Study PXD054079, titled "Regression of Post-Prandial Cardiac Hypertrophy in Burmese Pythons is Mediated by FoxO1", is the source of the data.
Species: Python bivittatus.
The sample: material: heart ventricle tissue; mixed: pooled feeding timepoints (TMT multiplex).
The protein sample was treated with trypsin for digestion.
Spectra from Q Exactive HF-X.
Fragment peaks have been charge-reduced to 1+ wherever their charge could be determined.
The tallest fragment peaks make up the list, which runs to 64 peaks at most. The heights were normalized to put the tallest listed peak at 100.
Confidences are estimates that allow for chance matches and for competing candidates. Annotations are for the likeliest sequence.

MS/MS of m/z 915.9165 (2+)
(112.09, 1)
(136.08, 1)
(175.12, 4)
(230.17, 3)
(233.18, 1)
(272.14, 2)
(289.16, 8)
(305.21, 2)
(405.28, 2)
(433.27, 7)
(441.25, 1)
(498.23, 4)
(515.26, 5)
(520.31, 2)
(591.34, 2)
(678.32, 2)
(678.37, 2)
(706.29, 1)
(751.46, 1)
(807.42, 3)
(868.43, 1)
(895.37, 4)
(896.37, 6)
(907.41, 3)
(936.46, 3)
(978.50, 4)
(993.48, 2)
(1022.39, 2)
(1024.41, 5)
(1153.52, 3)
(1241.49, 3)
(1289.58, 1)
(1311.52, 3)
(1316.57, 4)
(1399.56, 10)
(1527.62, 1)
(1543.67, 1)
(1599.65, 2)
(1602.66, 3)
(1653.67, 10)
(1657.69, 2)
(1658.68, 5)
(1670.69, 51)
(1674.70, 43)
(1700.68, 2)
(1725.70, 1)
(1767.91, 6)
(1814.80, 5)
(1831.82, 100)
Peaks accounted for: immonium R-NH3 112.09, immonium Y 136.08, y1 175.12, y2-NH3 272.14, y2 289.16, whole tag 305.21, a1 405.28, b1 433.27, y4-NH3 498.23, y4 515.26, b2 520.31, b3 591.34, y5 678.32, b4 678.37, b5 807.42, y7 895.37, b6 936.46, b7 993.48, y8 1024.41, b8 1153.52, y11 1311.52, b9 1316.57
Top hit: (tmtpro)-QSASEEGC(cam)YPENR (99%)
Elemental formula: C68[13C]7H116N20[15N]2O29S | Calculated monoisotopic mass: 1829.8175 Da | Mass error: +0.5 ppm | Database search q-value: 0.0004 | Source protein: Coiled-coil domain-containing protein 50 isoform X1 (CCDC50, A0A9F5IZL6) | Position in protein: 189-201 | Residues the ladder does not order: P10-E11